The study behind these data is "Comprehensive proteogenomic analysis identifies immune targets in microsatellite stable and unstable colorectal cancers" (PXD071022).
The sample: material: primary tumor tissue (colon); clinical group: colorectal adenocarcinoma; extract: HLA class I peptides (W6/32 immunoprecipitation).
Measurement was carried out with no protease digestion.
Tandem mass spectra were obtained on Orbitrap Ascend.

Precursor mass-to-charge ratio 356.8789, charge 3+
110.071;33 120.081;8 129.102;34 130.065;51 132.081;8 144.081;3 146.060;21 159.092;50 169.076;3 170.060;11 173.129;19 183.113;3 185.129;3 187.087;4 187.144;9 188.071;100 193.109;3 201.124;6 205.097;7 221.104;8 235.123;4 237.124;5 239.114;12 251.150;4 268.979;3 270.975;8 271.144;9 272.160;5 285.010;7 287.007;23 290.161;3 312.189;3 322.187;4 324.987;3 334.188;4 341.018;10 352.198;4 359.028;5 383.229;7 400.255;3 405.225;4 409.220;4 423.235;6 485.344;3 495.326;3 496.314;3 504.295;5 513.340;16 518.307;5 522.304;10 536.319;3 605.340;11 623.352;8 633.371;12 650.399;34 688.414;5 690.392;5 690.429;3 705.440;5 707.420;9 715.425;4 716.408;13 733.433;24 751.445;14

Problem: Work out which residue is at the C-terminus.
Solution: Tryptophan [W].

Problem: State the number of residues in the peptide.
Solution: Length: 9 residues.

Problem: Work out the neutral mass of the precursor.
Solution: Using (m/z − 1.00728) × 3, the mass is 1067.615 Da.

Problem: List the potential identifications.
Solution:
  KTVAIHTLW: 99%

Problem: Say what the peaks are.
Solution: 110.071 [imm H], 159.092 [imm W], 187.087 [y1-H2O], 205.097 [y1], 272.160 [int TVA], 312.189 [b3-NH3], 322.187 [int AIH], 334.188 [int IHT-H2O], 352.198 [int IHT], 383.229 [b4-NH3], 400.255 [b4], 423.235 [int AIHT], 485.344 [a5], 495.326 [b5-H2O], 496.314 [b5-NH3], 513.340 [b5], 633.371 [b6-NH3], 650.399 [b6], 733.433 [b7-H2O], 751.445 [b7]

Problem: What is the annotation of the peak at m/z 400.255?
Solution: m/z 400.255 is b4: the first 4 residues (KTVA), charge 1+.

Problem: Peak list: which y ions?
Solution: y1.

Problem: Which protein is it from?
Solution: Phosphatidylinositol 3,4,5-trisphosphate 5-phosphatase 1 (INPP5D, Q92835), residues 478 to 486.